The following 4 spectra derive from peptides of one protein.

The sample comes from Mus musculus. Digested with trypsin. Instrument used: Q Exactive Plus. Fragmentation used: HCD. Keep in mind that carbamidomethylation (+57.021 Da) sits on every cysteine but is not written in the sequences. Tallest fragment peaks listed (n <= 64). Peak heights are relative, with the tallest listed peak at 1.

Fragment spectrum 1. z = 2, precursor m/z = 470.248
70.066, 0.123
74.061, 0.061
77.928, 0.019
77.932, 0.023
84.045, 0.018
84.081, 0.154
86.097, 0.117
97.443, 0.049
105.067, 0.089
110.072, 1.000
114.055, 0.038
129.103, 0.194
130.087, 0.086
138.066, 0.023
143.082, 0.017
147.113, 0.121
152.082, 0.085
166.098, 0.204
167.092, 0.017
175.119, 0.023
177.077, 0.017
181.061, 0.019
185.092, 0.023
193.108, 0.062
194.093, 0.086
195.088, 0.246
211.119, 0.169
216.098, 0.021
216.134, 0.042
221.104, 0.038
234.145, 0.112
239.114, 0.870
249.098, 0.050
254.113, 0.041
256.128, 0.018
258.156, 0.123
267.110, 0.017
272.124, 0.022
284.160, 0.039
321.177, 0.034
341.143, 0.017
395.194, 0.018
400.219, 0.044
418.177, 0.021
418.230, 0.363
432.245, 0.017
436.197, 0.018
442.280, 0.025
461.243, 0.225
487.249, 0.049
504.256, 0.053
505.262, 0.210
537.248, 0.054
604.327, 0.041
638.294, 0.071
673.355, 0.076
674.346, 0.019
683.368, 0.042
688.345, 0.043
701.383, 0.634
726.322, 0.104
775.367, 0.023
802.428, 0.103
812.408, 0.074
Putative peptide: HTPVSPSSK
Confidence in the match: 99%
Other possibilities: none found
Peak identities: {"147.113": "y1", "234.145": "y2", "321.177": "y3", "418.230": "y4", "505.262": "y5", "604.327": "y6", "701.383": "y7", "802.428": "y8", "239.114": "b2", "129.103": "y1-18", "130.087": "y1-17", "216.134": "y2-18", "400.219": "y4-18", "487.249": "y5-18", "683.368": "y7-18", "221.104": "b2-18", "504.256": "b5-18", "688.345": "b7-18", "775.367": "b8-18", "211.119": "a2", "461.243": "p-18^2", "185.092": "SP internal", "254.113": "SPS-18 internal", "272.124": "SPS internal", "284.160": "PVS internal", "70.066": "Imm-P", "74.061": "Imm-T", "84.081": "Imm-K-17", "110.072": "Imm-H"}

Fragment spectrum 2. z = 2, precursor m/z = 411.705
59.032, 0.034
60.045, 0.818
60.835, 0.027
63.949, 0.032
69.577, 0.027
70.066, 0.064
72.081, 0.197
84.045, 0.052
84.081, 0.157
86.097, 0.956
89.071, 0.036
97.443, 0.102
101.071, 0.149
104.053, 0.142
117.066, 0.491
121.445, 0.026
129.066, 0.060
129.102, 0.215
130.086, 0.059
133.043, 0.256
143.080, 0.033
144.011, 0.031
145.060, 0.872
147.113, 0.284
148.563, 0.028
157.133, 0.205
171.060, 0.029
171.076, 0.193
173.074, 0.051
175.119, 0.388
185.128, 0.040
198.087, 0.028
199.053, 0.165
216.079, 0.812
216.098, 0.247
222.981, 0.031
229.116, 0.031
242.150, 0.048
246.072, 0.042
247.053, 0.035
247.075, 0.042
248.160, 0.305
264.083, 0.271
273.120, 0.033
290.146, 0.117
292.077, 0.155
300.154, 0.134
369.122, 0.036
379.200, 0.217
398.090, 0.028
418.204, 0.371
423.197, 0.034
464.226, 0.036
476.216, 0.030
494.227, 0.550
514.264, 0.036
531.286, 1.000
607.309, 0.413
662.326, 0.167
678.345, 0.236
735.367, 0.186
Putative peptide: SGAIDMTK
Confidence in the match: 99%
Other possibilities: none found
Peak identities: {"147.113": "y1", "248.160": "y2", "379.200": "y3", "494.227": "y4", "607.309": "y5", "678.345": "y6", "735.367": "y7", "145.060": "b2", "216.098": "b3", "129.102": "y1-18", "130.086": "y1-17", "476.216": "y4-18", "198.087": "b3-18", "60.045": "a1", "117.066": "a2", "101.071": "GA-28 internal", "129.066": "GA internal", "157.133": "AI-28 internal", "185.128": "AI internal", "229.116": "ID internal", "242.150": "GAI internal", "247.075": "DM internal", "300.154": "AID internal", "84.081": "Imm-K-17", "86.097": "Imm-L/I", "104.053": "Imm-M"}

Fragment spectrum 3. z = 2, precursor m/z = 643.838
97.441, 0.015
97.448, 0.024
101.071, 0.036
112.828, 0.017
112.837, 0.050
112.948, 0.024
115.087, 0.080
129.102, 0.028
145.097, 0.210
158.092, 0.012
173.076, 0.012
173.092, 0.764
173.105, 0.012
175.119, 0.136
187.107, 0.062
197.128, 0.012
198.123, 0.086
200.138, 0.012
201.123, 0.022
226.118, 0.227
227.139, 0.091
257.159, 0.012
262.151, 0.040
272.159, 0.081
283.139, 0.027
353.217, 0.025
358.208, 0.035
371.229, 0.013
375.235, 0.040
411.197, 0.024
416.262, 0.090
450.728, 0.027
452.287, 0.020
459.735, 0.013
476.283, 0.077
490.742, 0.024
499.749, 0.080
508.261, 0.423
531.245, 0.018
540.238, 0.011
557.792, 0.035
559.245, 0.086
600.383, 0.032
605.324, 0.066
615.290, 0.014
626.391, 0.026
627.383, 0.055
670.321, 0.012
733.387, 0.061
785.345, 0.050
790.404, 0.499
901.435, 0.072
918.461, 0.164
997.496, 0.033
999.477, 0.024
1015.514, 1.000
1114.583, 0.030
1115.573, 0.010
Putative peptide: TAVPQGQETLSR
Confidence in the match: 99%
Other possibilities: none found
Peak identities: {"175.119": "y1", "262.151": "y2", "375.235": "y3", "476.283": "y4", "605.324": "y5", "733.387": "y6", "790.404": "y7", "918.461": "y8", "459.735": "y8^2", "1015.514": "y9", "508.261": "y9^2", "1114.583": "y10", "557.792": "y10^2", "173.092": "b2", "272.159": "b3", "158.092": "y1-17", "358.208": "y3-17", "901.435": "y8-17", "450.728": "y8-18^2", "997.496": "y9-18", "499.749": "y9-17^2", "145.097": "a2", "197.128": "VP internal", "198.123": "PQ-28 internal", "201.123": "LS internal", "226.118": "PQ internal", "283.139": "PQG internal", "411.197": "PQGQ internal", "540.238": "PQGQE internal", "101.071": "Imm-Q"}

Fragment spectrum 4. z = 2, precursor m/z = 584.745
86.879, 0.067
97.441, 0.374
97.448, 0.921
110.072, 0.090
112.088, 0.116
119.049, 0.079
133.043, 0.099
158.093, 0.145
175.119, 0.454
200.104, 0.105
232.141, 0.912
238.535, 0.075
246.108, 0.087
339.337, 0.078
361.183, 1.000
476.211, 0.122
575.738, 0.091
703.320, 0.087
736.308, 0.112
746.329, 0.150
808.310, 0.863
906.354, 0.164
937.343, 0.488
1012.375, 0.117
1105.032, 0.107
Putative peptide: SGTCMRDEGR
Confidence in the match: 99%
Other possibilities: none found
Peak identities: {"175.119": "y1", "232.141": "y2", "361.183": "y3", "476.211": "y4", "246.108": "b3", "808.310": "b7", "937.343": "b8", "158.093": "y1-17", "746.329": "y6-17", "906.354": "y7-17", "575.738": "p-18^2", "112.088": "Imm-R-17", "133.043": "Imm-C(cam)"}

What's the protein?
Ankyrin-2 (Ank2, Q8C8R3).